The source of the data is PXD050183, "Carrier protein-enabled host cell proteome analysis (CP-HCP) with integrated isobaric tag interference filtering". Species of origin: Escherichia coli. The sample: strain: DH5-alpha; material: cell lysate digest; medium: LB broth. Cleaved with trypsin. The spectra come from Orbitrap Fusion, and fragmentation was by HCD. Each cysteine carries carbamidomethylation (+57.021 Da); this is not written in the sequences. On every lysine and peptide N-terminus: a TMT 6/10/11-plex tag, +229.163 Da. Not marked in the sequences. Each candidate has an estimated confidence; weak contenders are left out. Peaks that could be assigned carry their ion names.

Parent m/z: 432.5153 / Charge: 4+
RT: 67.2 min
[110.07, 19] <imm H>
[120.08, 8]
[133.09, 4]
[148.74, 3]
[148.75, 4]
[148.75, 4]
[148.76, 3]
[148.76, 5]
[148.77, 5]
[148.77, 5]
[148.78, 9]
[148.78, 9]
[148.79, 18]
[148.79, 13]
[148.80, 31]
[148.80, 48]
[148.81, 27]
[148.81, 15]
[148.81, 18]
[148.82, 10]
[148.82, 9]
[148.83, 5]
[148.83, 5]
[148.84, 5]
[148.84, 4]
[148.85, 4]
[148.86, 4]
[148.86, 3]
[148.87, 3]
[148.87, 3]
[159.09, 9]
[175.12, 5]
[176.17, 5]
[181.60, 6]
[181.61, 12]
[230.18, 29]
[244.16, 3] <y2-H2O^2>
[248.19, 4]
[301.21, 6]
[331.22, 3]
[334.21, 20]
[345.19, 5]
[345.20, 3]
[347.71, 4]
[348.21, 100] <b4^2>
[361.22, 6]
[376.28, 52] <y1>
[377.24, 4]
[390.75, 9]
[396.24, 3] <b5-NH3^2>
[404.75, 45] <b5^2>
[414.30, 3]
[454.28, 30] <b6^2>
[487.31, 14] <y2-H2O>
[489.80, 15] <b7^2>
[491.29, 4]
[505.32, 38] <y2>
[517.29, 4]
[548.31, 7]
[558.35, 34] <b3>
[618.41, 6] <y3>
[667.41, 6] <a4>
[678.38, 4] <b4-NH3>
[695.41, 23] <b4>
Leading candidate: ITNHLVAMIEK
Confidence: 99%
Not ruled out: -
Modified residues: only the fixed ones
Calculated mass: 1726.0217 Da
Mass error: +6.0 ppm
Protein match: Bifunctional aspartokinase/homoserine dehydrogenase 1 (thrA, P00561)
Location: 43-53
Taxon: Escherichia coli
Measured neutral mass: 1726.032 Da
Residues the ladder does not order: I1-N3